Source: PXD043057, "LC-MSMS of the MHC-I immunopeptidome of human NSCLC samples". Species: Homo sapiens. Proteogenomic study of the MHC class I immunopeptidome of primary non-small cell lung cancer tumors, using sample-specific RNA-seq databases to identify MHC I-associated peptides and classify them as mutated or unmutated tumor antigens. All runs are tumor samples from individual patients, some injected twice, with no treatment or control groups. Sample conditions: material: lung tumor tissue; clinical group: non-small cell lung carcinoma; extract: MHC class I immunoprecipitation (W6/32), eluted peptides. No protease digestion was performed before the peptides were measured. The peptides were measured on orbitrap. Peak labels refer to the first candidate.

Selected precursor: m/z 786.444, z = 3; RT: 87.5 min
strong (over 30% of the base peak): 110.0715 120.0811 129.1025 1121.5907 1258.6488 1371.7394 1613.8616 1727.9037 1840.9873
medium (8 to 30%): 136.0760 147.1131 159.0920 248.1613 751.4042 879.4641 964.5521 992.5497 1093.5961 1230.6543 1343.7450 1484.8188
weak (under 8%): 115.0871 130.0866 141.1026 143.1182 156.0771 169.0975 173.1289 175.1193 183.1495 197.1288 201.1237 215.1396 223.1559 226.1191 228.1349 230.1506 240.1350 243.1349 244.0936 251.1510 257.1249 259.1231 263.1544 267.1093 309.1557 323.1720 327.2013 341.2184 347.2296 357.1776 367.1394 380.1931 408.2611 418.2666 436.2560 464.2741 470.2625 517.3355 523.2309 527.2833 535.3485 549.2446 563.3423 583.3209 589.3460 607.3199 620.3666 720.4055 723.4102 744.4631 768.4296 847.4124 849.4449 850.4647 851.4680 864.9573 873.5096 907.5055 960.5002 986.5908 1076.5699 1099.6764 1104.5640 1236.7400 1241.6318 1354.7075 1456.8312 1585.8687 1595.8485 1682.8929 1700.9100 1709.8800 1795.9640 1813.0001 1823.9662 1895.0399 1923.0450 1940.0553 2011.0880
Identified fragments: 147.1131 -> y1 | 248.1613 -> y2 | 347.2296 -> y3 | 418.2666 -> y4 | 517.3355 -> y5 | 744.4631 -> y7 | 873.5096 -> y8 | 986.5908 -> y9 | 1099.6764 -> y10 | 1236.7400 -> y11 | 464.2741 -> b4 | 563.3423 -> b5 | 620.3666 -> b6 | 751.4042 -> b7 | 879.4641 -> b8 | 992.5497 -> b9 | 1121.5907 -> b10 | 1258.6488 -> b11 | 1371.7394 -> b12 | 1484.8188 -> b13 | 1613.8616 -> b14 | 1727.9037 -> b15 | 1840.9873 -> b16 | 1940.0553 -> b17 | 2011.0880 -> b18 | 129.1025 -> y1-18 | 130.0866 -> y1-17 | 230.1506 -> y2-18 | 201.1237 -> y4-17^2 | 1104.5640 -> b10-17 | 1241.6318 -> b11-17 | 1354.7075 -> b12-17 | 1595.8485 -> b14-18 | 1709.8800 -> b15-18 | 1823.9662 -> b16-17 | 1923.0450 -> b17-17 | 535.3485 -> a5 | 723.4102 -> a7 | 851.4680 -> a8 | 964.5521 -> a9 | 1093.5961 -> a10 | 1230.6543 -> a11 | 1343.7450 -> a12 | 1456.8312 -> a13 | 1585.8687 -> a14 | 1813.0001 -> a16 | 215.1396 -> internal-IE-28 | 223.1559 -> internal-HI-28 | 228.1349 -> internal-NI | 243.1349 -> internal-IE | 244.0936 -> internal-EN | 251.1510 -> internal-HI | 267.1093 -> internal-EH | 327.2013 -> internal-NIV | 357.1776 -> internal-IEN | 380.1931 -> internal-IEH | 470.2625 -> internal-IIEN | 110.0715 -> imm(H)
Best candidate: RIGHVGMQIEHIIENIVAVTK
Match confidence: 99%
Mods: none | Chemical formula: C104H177N31O29S | Calculated monoisotopic mass: 2356.3049 Da | Intensity explained: 79% | Backbone bonds with an ion: 17 of 20 | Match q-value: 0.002 | Protein match: Ribosomal L1 domain-containing protein 1 (RSL1D1, O76021) | Protein positions: 215-235